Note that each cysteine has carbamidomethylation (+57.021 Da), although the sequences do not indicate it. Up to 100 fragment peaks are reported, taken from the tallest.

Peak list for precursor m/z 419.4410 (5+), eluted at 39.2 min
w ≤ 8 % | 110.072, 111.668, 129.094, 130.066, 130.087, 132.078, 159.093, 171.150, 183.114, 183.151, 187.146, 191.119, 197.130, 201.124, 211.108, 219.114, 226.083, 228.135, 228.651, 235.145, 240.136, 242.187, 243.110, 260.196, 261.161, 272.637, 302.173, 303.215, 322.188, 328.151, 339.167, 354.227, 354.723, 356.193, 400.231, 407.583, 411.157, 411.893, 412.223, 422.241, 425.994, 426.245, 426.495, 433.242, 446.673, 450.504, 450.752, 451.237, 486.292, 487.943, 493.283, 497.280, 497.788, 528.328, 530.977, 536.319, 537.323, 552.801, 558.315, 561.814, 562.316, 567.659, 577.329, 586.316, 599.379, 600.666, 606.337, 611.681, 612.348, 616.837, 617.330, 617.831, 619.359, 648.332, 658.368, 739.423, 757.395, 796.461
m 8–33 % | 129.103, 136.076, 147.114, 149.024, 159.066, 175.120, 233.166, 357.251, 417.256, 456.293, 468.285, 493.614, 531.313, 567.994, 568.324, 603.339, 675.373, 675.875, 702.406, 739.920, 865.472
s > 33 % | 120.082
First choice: FLNQIKVQEKYVWNKR
Est. probability: 99%
Modifications: none
Calculated mass: 2092.1582 Da
Mass error: +5.0 ppm
Share of listed intensity explained: 50%
Bonds covered: 12 of 15
From protein: Small ribosomal subunit protein mS29 (DAP3, P51398)
Location: 198-213
Order not fixed by the main ion series: F1-L2, N3-Q4, V7-Q8
Interpreted peaks: 175.120: y1; 303.215: y2; 417.256: y3; 603.339: y4; 302.173: y4^2; 702.406: y5; 865.472: y6; 433.242: y6^2; 497.280: y7^2; 561.814: y8^2; 675.373: y10^2; 739.423: y11^2; 493.283: y11^3; 530.977: y12^3; 611.681: y14^3; 261.161: b2; 486.292: b8^2; 400.231: y3-NH3; 586.316: y4-NH3; 552.801: y8-H2O^2; 616.837: y9-H2O^2; 617.330: y9-NH3^2; 606.337: b10-NH3^2; 233.166: a2; 228.135: int(LN); 242.187: int(IK); 243.110: int(NQ); 356.193: int(LNQ); 120.082: Imm-F; 136.076: Imm-Y; 159.093: Imm-W; 493.614: y11^3+i; 531.313: y12^3+i; 617.831: y9-NH3^2+i; 675.875: y10^2+i

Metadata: The sample originates from Homo sapiens. Enzyme: trypsin. Fragmentation used: HCD.